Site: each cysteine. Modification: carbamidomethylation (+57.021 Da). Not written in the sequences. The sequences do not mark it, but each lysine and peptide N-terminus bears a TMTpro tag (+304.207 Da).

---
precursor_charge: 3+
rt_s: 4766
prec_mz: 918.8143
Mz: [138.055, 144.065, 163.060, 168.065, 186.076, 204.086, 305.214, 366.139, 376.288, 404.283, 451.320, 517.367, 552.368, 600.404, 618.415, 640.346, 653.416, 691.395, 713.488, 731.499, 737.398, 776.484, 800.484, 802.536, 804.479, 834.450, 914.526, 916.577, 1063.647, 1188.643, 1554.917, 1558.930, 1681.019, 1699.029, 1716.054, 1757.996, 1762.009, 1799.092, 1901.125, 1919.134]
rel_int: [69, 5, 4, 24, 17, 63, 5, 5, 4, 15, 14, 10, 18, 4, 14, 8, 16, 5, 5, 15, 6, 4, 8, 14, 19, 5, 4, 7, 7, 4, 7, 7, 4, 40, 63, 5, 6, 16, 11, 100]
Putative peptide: VLTLANFTTK carrying about 1038 Da of N-glycan of unsettled composition
Chance of being right: 90%
Neutral mass: 2753.421 Da
Ions assigned: 451.320 is y1 | 552.368 is y2 | 653.416 is y3 | 800.484 is y4 | 914.526 is y5 | 404.283 is b1 | 517.367 is b2 | 618.415 is b3 | 731.499 is b4 | 802.536 is b5 | 916.577 is b6 | 1063.647 is b7 | 600.404 is b3-H2O | 713.488 is b4-H2O | 376.288 is a1 | 138.055 is HexNAc fragment oxonium | 144.065 is HexNAc fragment oxonium | 168.065 is HexNAc-2H2O oxonium | 186.076 is HexNAc-H2O oxonium | 204.086 is HexNAc oxonium | 366.139 is HexHexNAc oxonium | 1716.054 is Y0 | 1919.134 is Y1 | 305.214 is tag ion

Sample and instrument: Taxonomy: Rattus norvegicus. The sample: material: hippocampus; time: aged (70 weeks old at start); tmt mix: ethanol gavage and water gavage rats; fraction: 20. Proteolytic enzyme: trypsin. These spectra were measured on Q Exactive HF.